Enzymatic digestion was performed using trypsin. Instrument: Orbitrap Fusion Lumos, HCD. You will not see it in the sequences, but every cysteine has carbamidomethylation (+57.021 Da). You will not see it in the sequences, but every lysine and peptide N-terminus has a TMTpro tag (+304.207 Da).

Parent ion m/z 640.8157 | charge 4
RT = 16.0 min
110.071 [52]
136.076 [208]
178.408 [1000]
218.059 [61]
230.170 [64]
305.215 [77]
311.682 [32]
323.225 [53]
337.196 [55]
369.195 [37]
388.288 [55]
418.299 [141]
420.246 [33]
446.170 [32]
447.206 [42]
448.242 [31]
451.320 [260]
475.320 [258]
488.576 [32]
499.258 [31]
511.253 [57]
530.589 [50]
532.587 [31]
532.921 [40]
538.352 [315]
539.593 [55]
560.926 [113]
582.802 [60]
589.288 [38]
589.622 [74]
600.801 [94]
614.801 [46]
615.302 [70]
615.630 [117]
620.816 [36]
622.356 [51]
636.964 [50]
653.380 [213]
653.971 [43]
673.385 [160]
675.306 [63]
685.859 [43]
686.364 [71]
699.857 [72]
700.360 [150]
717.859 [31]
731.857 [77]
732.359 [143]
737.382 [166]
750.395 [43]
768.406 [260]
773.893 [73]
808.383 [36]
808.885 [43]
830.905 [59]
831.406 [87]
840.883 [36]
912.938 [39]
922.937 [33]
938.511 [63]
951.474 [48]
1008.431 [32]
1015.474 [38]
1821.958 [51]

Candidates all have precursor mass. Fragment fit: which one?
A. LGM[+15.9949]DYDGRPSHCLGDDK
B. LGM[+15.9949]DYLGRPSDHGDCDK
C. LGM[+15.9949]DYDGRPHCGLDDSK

C fits best. Number of matched b and y ions: 8 for A, 6 for B and 13 for C.

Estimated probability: 99%
Peak identities: 451.320 y1 | 538.352 y2 | 653.380 y3 | 768.406 y4 | 938.511 y6 | 830.905 y12(2+) | 418.299 b1 | 475.320 b2 | 622.356 b3 | 737.382 b4 | 1015.474 b6 | 614.801 b8(2+) | 731.857 b10(2+) | 750.395 y4-H2O | 673.385 b4-CH4SO | 951.474 b6-CH4SO | 446.170 int CGLD | 448.242 int GRPH | 110.071 imm H | 136.076 imm Y | 305.215 cleaved tag | 831.406 y12(2+) isotope